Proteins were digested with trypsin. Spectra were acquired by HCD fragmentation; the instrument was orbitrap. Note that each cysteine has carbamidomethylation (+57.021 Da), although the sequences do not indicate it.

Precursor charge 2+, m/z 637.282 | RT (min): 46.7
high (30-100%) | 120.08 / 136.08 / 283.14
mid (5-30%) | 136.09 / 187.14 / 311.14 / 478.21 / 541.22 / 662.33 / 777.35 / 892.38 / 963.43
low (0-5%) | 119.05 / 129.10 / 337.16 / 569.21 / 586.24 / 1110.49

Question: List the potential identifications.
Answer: {"YFADDALSEDK": 0.99}

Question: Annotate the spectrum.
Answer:
120.08,immonium F
129.10,y1-H2O
136.08,immonium Y
283.14,a2
311.14,b2
478.21,y4
662.33,y6
777.35,y7
892.38,y8
963.43,y9
1110.49,y10